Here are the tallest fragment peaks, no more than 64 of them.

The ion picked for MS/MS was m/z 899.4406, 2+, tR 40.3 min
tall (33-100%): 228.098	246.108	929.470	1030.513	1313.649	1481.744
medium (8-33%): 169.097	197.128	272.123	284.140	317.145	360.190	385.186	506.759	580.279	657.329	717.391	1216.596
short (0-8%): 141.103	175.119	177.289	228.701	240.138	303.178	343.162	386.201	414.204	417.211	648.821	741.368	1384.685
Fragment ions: y1 at 175.119 | y3 at 303.178 | y7 at 717.391 | y9 at 929.470 | y10 at 1030.513 | y11 at 1216.596 | y12 at 1313.649 | y12(2+) at 657.329 | y13 at 1384.685 | y14 at 1481.744 | y14(2+) at 741.368 | b3 at 246.108 | b4 at 317.145 | b5 at 414.204 | y10-H2O(2+) at 506.759 | y12-NH3(2+) at 648.821 | b3-H2O at 228.098 | a5 at 386.201 | int(AP-CO) at 141.103 | int(AP) at 169.097 | int(PW) at 284.140 | int(PWT) at 385.186
Potential peptides:
1. SSAAPAPWTPDATEIAGR | 99%
Modified residues: none
Error: -1.5 ppm
Backbone bonds with an ion: 10 of 17
Observed mass: 1796.867 Da

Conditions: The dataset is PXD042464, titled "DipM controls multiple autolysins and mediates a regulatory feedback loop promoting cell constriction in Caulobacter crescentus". The sample was prepared from Caulobacter vibrioides. Recorded for this sample: strain: NA1000 derivative; material: cells; extract: anti-FLAG co-immunoprecipitation after formaldehyde crosslinking. Digestion: trypsin. These are HCD spectra acquired on Q Exactive Plus.